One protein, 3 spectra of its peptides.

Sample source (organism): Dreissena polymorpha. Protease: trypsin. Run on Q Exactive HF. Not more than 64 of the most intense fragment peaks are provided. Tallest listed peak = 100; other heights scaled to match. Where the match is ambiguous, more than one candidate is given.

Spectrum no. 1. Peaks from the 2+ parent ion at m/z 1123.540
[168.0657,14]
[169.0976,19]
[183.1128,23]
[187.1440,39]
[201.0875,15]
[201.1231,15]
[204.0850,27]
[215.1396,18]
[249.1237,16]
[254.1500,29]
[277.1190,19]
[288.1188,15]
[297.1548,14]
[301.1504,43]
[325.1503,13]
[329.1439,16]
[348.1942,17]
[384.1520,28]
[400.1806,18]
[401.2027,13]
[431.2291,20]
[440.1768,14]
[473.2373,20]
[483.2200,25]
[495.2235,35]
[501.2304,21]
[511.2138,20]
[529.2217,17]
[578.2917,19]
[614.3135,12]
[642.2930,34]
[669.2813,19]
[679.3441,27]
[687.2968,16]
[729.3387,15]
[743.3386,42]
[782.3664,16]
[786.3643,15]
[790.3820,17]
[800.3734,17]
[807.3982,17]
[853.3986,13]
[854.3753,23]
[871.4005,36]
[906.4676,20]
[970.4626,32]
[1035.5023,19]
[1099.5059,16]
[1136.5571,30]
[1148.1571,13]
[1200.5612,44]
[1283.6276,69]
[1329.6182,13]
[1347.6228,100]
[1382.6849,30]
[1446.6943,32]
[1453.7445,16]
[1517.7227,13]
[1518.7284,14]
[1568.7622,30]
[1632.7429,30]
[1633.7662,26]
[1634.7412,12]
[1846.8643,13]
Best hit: ISAEGGVDAVFTEVQTFM[Oxidation]NSK
Probability correct: 99%
Ions assigned:
495.2235  y4
642.2930  y5
743.3386  y6
871.4005  y7
970.4626  y8
1099.5059  y9
1200.5612  y10
1347.6228  y11
1446.6943  y12
1517.7227  y13
1632.7429  y14
201.1231  b2
401.2027  b4
614.3135  b7
729.3387  b8
800.3734  b9
578.2917  y5-CH4SO
679.3441  y6-CH4SO
807.3982  y7-CH4SO
853.3986  y7-H2O
854.3753  y7-NH3
906.4676  y8-CH4SO
1035.5023  y9-CH4SO
1136.5571  y10-CH4SO
1283.6276  y11-CH4SO
1329.6182  y11-H2O
1382.6849  y12-CH4SO
1568.7622  y14-CH4SO
183.1128  b2-H2O
254.1500  b3-H2O
782.3664  b9-H2O
201.0875  int AE
249.1237  int FT
288.1188  int SAE
329.1439  int GGVD
348.1942  int VFT
1518.7284  y13 isotope

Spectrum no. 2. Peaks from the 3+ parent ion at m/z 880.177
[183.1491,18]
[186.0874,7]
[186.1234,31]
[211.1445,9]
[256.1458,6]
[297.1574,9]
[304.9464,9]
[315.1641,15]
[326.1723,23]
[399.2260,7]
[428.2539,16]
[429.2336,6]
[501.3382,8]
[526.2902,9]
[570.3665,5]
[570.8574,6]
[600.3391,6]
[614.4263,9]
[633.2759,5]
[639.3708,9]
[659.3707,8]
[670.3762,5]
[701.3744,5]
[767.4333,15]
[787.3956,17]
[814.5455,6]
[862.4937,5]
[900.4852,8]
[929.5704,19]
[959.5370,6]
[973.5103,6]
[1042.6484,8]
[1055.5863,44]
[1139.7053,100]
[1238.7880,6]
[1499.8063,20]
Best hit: GKELTAIMEKGELVPLDTVLQLLK
Probability correct: 99%
Ions assigned:
501.3382  y4
614.4263  y5
814.5455  y7
929.5704  y8
1042.6484  y9
1139.7053  y10
570.3665  y10^2
1238.7880  y11
186.1234  b2
315.1641  b3
428.2539  b4
600.3391  b6
973.5103  b9
1499.8063  b14
297.1574  b3-H2O
256.1458  b5-H2O^2
183.1491  int PL-CO
211.1445  int PL
326.1723  int PLD
399.2260  int GELV
429.2336  int LDTV
526.2902  int PLDTV
639.3708  int PLDTVL

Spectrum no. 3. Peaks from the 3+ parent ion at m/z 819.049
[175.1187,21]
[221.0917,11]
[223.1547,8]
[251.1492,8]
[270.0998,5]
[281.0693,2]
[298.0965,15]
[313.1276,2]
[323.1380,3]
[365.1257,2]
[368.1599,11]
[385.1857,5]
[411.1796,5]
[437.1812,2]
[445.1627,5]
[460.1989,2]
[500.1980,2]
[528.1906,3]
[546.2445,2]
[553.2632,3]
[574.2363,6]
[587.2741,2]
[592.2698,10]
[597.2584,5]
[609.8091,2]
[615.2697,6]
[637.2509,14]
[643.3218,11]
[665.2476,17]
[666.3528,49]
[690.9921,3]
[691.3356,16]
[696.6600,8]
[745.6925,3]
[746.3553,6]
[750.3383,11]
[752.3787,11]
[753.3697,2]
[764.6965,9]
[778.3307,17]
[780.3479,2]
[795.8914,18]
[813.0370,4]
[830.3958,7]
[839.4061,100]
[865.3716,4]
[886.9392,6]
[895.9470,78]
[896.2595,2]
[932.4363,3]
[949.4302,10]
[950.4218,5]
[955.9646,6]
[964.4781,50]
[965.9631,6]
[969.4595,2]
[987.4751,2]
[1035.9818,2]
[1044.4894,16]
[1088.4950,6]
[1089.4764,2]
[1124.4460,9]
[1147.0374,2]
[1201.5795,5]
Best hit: YGFC[Carbamidomethyl]HLSSGDLLREEVGSGSER
Probability correct: 99%
Ions assigned:
175.1187  y1
592.2698  y6
691.3356  y7
949.4302  y9
553.2632  y10^2
609.8091  y11^2
666.3528  y12^2
752.3787  y14^2
795.8914  y15^2
839.4061  y16^2
895.9470  y17^2
964.4781  y18^2
1044.4894  y19^2
696.6600  y19^3
764.6965  y21^3
221.0917  b2
368.1599  b3
528.1906  b4
665.2476  b5
778.3307  b6
865.3716  b7
1124.4460  b10
932.4363  b16^2
1088.4950  y10-NH3
1201.5795  y11-NH3
830.3958  y16-H2O^2
886.9392  y17-H2O^2
955.9646  y18-NH3^2
1035.9818  y19-NH3^2
500.1980  a4
637.2509  a5
750.3383  a6
813.0370  prec-H2O^3
223.1547  int HL-CO
251.1492  int HL
270.0998  int C[Carbamidomethyl]H-CO
298.0965  int C[Carbamidomethyl]H
365.1257  int GFC[Carbamidomethyl]
411.1796  int C[Carbamidomethyl]HL
445.1627  int FC[Carbamidomethyl]H

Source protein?
adenylate kinase (DPMN_152544, A0A9D4FHM8).

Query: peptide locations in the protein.
GKELTAIMEKGELVPLDTVLQLLK (69-92), YGFCHLSSGDLLREEVGSGSER (243-264), ISAEGGVDAVFTEVQTFMNSK (384-404).

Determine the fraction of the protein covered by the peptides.
67 out of 406 residues (17%).